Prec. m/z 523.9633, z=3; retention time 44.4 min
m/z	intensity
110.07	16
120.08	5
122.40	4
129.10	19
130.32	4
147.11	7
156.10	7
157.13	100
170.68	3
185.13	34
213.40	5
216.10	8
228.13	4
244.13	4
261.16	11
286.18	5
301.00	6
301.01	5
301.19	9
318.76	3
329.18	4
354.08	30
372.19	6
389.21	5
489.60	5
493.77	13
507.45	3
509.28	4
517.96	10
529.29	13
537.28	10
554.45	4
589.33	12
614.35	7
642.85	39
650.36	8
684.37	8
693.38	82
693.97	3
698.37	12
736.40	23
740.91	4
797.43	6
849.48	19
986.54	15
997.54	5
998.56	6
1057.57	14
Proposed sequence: ALTGGIAHLFK(lac)QNK
How sure: 90%
Formula: C71H116N20O20
Monoisotopic mass: 1568.8675 Da
Backbone bonds with an ion: 11 of 13
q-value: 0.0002
Order not shown by the fragments: A1-L2, G5-I6
Fragment matches: 147.11 = y1 +K, 261.16 = y2 +N, 389.21 = y3 +Q, 589.33 = y4 +K(lac), 736.40 = y5 +F, 849.48 = y6 +L, 986.54 = y7 +H, 493.77 = y7²⁺, 1057.57 = y8 +A, 529.29 = y8²⁺, 614.35 = y10²⁺ +GI, 642.85 = y11²⁺ +G, 693.38 = y12²⁺ +T, 185.13 = b2 +AL, 286.18 = b3 +T, 129.10 = y1-H2O, 244.13 = y2-NH3, 372.19 = y3-NH3, 684.37 = y12-H2O²⁺, 740.91 = y13-H2O²⁺, 157.13 = a2, 517.96 = precursor-H2O³⁺, 216.10 = TGG internal, 228.13 = GGI internal, 301.19 = K(lac)Q-CO internal, 329.18 = K(lac)Q internal, 110.07 = imm H, 120.08 = imm F

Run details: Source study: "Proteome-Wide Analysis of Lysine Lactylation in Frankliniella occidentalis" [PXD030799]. Species of origin: Frankliniella sp. BIOUG14947-G11. Recorded for this sample: material: whole insect; extract: anti-lactyllysine immunoaffinity enrichment. Digestion protease: trypsin. For these measurements the instrument was Q Exactive HF and fragmentation was done by HCD.